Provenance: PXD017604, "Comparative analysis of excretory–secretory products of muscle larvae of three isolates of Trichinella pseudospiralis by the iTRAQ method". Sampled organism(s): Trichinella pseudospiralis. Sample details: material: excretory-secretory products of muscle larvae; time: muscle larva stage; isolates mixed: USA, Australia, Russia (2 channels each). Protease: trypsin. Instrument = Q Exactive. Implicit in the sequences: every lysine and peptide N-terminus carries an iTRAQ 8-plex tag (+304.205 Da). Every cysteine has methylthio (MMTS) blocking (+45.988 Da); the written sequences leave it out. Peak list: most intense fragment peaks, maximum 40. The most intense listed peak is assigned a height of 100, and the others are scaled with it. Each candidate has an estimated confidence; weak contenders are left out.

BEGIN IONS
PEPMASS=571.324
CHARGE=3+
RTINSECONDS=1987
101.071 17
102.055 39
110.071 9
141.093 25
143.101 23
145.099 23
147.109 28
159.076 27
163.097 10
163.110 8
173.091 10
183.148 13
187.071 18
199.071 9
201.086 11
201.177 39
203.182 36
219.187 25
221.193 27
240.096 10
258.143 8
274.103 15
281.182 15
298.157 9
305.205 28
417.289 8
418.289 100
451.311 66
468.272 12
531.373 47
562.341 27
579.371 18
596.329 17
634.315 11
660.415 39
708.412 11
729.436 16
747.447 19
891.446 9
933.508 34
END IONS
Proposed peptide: LLESADAEQK
Match confidence: 0.99
Matched intensity: 55% | Backbone bonds with an ion: 8 of 9
Fragment ions: immonium Q 101.071 | immonium E 102.055 | int(SA) 159.076 | int(AE-CO) 173.091 | int(AD) 187.071 | int(AE) 201.086 | b1+ 418.289 | y1+ 451.311 | b2+ 531.373 | y2-NH3+ 562.341 | y2+ 579.371 | b3+ 660.415 | y3+ 708.412 | b4-H2O+ 729.436 | b4+ 747.447 | b6+ 933.508